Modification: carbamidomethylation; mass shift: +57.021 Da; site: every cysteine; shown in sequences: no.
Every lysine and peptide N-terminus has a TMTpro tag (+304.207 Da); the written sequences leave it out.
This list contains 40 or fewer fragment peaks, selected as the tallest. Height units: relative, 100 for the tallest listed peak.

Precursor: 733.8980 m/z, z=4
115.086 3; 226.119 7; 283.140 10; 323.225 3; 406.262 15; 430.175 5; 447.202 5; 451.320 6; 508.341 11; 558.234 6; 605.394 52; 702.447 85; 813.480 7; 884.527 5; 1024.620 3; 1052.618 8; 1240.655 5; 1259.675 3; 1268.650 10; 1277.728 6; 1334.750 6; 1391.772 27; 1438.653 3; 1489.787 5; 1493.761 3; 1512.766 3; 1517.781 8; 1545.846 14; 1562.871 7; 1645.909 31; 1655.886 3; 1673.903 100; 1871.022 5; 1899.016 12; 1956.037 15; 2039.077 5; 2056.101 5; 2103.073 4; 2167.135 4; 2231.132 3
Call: TPPQRPAPQGGPGQPQGM(+15.99)QPPGK
Confidence in the match: near certain, 99%
Mods: oxidation on M18; Chemical formula: C115[13C]14H208N34[15N]4O37S; Precursor mass error: -0.2 ppm; Share of listed intensity explained: 88%; Backbone bonds with an ion: 15 of 22; Protein match: Synapsin-2 (Syn2, Q63537); Location: 449-471; Protein's organism: Rattus norvegicus; Observed mass: 2931.563 Da
Interpreted peaks:
226.119  int(PQ)
283.140  int(PQG)
406.262  b1
430.175  int(PQGM(+15.99))
451.320  y1
508.341  y2
558.234  int(PQGM(+15.99)Q)
605.394  y3
702.447  y4
813.480  y5-NH3
884.527  b5
1024.620  a7
1052.618  b7
1259.675  y9
1277.728  b9
1334.750  b10
1391.772  b11
1545.846  b13
1645.909  a14
1655.886  b14-H2O
1673.903  b14
1871.022  a16
1899.016  b16
1956.037  b17
2039.077  b18-CH4SO
2103.073  b18
2167.135  b19-CH4SO
2231.132  b19

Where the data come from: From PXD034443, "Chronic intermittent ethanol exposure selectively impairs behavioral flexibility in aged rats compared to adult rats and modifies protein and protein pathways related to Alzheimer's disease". In terms of species, the sample is from Rattus norvegicus. The protein sample was treated with trypsin for digestion. Run on Q Exactive HF.